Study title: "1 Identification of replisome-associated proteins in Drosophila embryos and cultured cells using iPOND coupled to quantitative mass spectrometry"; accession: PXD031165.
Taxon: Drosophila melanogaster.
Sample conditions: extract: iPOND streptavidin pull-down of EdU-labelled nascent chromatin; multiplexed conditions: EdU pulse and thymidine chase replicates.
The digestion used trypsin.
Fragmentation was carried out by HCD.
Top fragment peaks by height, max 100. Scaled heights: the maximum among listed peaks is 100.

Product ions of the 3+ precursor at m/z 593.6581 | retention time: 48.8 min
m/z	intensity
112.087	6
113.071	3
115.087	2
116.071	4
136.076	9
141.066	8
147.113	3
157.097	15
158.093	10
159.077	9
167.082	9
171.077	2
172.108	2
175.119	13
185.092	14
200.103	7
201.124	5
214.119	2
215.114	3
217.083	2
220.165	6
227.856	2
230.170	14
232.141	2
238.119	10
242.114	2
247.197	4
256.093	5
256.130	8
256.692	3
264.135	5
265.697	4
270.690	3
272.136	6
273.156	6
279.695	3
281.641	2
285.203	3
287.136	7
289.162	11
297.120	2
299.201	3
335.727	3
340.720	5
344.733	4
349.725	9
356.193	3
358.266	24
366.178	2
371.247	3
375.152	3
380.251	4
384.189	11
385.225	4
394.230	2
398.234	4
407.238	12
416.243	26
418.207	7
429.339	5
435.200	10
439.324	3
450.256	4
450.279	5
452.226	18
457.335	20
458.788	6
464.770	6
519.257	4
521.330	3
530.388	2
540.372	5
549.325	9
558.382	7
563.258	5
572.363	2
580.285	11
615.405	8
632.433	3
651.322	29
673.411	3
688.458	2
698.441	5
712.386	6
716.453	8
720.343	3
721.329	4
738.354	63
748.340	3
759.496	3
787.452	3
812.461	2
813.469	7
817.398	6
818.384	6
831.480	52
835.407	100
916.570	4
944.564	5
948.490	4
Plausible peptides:
1. (+229.16)-KVTGTDIPSAQYGGR [85%]
2. K(+229.16)VTGTDIPSAQYGGR [15%]
Localization is not certain.
Mods: a TMT 6/10/11-plex tag on the N-terminus
Formula: C74[13C]4H128N21[15N]O25
Cleavages seen: 14 of 14
Taxon: Drosophila melanogaster
Explained peaks, taking the likeliest candidate: 175.119 y1; 232.141 y2; 289.162 y3; 452.226 y4; 580.285 y5; 651.322 y6; 738.354 y7; 835.407 y8; 418.207 y8++; 948.490 y9; 358.266 b1; 457.335 b2; 558.382 b3; 279.695 b3++; 615.405 b4; 716.453 b5; 831.480 b6; 416.243 b6++; 944.564 b7; 158.093 y1-NH3; 215.114 y2-NH3; 272.136 y3-NH3; 435.200 y4-NH3; 563.258 y5-NH3; 720.343 y7-H2O; 721.329 y7-NH3; 817.398 y8-H2O; 818.384 y8-NH3; 439.324 b2-H2O; 220.165 b2-H2O++; 540.372 b3-H2O; 270.690 b3-H2O++; 299.201 b4-H2O++; 698.441 b5-H2O; 349.725 b5-H2O++; 813.469 b6-H2O; 407.238 b6-H2O++; 429.339 a2; 530.388 a3; 688.458 a5; 916.570 a7; 141.066 int. TG-H2O; 157.097 int. PS-CO; 159.077 int. TG; 167.082 int. PS-H2O; 172.108 int. AQ-CO; 185.092 int. PS; 200.103 int. AQ; 201.124 int. VT; 217.083 int. TD; 238.119 int. PSA-H2O; 256.130 int. PSA; 287.136 int. SAQ; 375.152 int. TGTD; 384.189 int. PSAQ; 112.087 imm(R-NH3); 136.076 imm(Y); 230.170 whole tag